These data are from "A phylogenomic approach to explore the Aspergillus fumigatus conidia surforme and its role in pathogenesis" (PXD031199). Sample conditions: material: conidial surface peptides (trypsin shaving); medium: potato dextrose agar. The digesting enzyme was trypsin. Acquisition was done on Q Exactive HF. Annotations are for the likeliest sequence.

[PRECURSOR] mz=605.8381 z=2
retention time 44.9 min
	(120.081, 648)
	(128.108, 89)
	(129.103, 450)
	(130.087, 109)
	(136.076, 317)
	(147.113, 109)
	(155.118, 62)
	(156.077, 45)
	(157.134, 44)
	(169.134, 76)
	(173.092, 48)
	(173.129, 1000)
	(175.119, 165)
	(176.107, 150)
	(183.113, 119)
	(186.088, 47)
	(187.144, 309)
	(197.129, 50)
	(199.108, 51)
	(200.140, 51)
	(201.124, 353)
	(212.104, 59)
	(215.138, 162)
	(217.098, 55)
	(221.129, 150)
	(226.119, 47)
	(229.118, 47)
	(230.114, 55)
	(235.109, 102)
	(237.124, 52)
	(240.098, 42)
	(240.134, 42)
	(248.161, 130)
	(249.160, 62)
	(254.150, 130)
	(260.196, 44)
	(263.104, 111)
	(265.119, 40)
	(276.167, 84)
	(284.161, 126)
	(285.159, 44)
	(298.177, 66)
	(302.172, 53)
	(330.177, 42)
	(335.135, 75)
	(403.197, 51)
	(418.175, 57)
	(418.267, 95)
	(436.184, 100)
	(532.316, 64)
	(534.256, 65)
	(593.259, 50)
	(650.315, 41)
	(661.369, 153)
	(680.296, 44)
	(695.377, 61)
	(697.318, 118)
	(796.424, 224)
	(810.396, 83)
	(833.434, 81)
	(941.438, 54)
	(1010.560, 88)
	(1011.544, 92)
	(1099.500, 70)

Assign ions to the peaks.
147.113 is y1, 248.161 is y2, 418.267 is y4, 532.316 is y5, 695.377 is y6, 796.424 is y7, 1010.560 is y9, 201.124 is b2, 302.172 is b3, 129.103 is y1-H2O, 130.087 is y1-NH3, 183.113 is b2-H2O, 284.161 is b3-H2O, 173.129 is a2, 285.159 is NGI internal, 335.135 is YNG internal, 436.184 is TYNG internal, 136.076 is Y immonium

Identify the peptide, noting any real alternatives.
TVTITYNGITK
Match confidence: secure
Likely also present: ISAMIYEETR (2+), giving 175.119 is y1, 276.167 is y2, 534.256 is y4, 697.318 is y5, 810.396 is y6, 941.438 is y7